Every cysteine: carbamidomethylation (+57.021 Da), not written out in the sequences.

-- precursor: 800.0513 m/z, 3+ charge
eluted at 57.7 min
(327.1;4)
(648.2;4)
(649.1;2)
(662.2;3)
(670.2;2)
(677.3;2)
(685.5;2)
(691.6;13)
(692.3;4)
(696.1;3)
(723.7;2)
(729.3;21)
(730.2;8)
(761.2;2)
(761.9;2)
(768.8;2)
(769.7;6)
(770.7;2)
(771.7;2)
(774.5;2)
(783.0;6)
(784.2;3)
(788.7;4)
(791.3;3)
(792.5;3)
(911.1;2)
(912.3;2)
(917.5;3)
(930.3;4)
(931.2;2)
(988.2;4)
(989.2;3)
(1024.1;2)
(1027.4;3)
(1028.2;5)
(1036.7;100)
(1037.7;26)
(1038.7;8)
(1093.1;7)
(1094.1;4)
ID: VNLPN[Deamidated]GDMVGHTGDIEATVVACK
Assignment confidence: leaning
Neutral mass: 2397.132 Da
Annotation:
- y6, 677.3
- y18^2, 930.3
- y19^2 +N[Deamidated], 988.2
- y20^2 +P, 1036.7
- y20^3, 691.6
- y21^2 +L, 1093.1
- b3 +VNL, 327.1
- y14^2 or y21^3, 729.3

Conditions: The proteins underwent trypsin digestion. The peptide ions were fragmented by CID. MS2 resolution: low (0.5 m/z tolerance).